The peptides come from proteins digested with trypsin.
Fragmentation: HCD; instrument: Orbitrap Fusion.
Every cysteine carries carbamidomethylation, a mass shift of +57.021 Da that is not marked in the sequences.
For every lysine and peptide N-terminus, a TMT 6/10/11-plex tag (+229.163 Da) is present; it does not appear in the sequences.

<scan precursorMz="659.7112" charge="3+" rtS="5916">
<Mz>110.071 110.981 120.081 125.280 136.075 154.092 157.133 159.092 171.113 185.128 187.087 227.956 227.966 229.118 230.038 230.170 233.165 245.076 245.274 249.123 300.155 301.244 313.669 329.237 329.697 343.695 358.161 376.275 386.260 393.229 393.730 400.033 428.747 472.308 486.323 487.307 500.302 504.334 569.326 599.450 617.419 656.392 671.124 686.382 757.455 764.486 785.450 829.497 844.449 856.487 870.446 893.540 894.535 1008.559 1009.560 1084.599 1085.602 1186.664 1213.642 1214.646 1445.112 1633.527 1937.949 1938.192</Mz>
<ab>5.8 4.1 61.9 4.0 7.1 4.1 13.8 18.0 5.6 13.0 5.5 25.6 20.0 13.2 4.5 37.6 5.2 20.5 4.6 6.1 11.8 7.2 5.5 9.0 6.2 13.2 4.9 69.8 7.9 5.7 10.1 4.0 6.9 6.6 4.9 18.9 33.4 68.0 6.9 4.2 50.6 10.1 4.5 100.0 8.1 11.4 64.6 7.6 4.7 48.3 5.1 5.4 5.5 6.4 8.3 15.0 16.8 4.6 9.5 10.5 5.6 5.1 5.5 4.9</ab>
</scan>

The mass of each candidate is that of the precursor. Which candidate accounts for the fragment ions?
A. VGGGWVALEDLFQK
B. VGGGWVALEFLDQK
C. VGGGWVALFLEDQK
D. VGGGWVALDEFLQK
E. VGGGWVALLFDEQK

Answer: D
Matches (b and y ions) = 11 for A, 9 for B, 9 for C, 13 for D and 9 for E.

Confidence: 0.99
What each peak is: immonium F at 120.081, internal AL-CO at 157.133, immonium W at 159.092, internal VA at 171.113, internal AL at 185.128, internal LD at 229.118, intact tag at 230.170, internal DE at 245.076, internal ALD at 300.155, a1 at 301.244, b1 at 329.237, internal LDE at 358.161, y1 at 376.275, b2 at 386.260, a4 at 472.308, y2-H2O at 486.323, y2-NH3 at 487.307, b4 at 500.302, y2 at 504.334, y3 at 617.419, b5 at 686.382, a6 at 757.455, y4 at 764.486, b6 at 785.450, b7 at 856.487, y6 at 1008.559, b9 at 1084.599, b9 isotope at 1085.602, b10 at 1213.642, b10 isotope at 1214.646